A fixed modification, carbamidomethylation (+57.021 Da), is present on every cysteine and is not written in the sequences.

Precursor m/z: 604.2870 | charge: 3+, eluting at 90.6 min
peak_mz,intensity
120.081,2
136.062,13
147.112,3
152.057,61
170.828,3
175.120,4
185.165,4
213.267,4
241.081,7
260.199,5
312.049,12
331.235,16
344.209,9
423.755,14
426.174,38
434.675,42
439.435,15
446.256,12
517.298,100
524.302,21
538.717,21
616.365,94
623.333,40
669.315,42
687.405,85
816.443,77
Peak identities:
y1: 147.11
y2: 260.20
y4: 517.30
y6: 687.41
y6(2+): 344.21
y7: 816.44
y11-NH3(2+): 669.32
Top hit: DLLDS[Phospho]KENEGLQELK (good, 90%)
PTMs: phosphorylation on S5
Molecular formula: C73H124N19O32P
Calculated monoisotopic mass: 1809.8397 Da
Matched intensity: 43%
From protein: Tripartite motif-containing 30C (Trim30c, D3YVI9)
Residues: 192-206
Observed mass: 1809.839 Da

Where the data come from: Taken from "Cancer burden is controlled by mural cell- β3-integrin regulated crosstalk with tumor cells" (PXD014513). Biological source: Mus musculus. Conditions of this sample: extract: TiO2 phosphopeptide enrichment. Digestion protease: trypsin. Mass spectrometer: Q Exactive Plus.